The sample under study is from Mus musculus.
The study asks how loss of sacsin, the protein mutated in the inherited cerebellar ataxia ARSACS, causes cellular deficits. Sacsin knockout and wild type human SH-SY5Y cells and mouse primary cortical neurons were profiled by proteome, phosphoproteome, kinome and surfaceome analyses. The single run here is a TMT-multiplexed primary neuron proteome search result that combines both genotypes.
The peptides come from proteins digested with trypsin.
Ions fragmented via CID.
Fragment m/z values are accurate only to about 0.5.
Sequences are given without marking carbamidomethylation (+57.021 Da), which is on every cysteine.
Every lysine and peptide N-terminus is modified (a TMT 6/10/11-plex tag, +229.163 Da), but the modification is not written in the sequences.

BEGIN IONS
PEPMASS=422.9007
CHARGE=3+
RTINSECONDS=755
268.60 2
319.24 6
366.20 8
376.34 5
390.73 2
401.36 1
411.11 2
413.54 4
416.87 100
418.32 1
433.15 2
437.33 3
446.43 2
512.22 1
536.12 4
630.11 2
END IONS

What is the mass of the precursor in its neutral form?
Result 1265.680 Da; calc: (m/z − 1.00728) × 3.

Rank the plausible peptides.
QTGNTCK [0.95]

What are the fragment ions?
mz,ion
319.24,y3++
366.20,b5++
416.87,prec-H2O+++
536.12,y2
630.11,b4

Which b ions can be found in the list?
b4 and b5.

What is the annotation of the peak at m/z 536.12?
m/z 536.12 = y2; the last 2 residues (CK), charge 1+.

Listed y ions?
y2 and y3.

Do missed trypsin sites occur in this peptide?
There are none.